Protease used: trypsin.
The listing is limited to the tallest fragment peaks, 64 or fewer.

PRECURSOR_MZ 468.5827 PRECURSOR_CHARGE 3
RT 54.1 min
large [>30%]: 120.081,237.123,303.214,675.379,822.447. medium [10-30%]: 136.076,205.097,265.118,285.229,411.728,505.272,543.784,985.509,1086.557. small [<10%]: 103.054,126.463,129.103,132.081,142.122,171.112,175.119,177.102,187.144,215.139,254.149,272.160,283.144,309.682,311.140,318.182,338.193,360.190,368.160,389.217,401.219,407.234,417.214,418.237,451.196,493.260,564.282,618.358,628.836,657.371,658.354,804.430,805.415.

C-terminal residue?
Arginine, R.

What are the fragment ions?
120.081 = immonium F, 136.076 = immonium Y, 171.112 = GI internal, 175.119 = y1, 177.102 = a2, 187.144 = IT-CO internal, 205.097 = b2, 215.139 = IT internal, 237.123 = TY-CO internal, 254.149 = GIT-H2O internal, 265.118 = TY internal, 272.160 = GIT internal, 283.144 = YF-CO internal, 303.214 = y2, 309.682 = y5 2+, 311.140 = YF internal, 318.182 = b3, 338.193 = y6 2+, 368.160 = YFG internal, 401.219 = b4-H2O, 411.728 = y7 2+, 418.237 = y3, 493.260 = y8 2+, 505.272 = y4, 543.784 = y9 2+, 564.282 = b5-H2O, 618.358 = y5, 628.836 = y11 2+, 657.371 = y6-H2O, 658.354 = y6-NH3, 675.379 = y6, 804.430 = y7-H2O, 805.415 = y7-NH3, 822.447 = y7, 985.509 = y8, 1086.557 = y9

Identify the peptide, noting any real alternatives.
{"FGITYFGLSDKR": "99%"}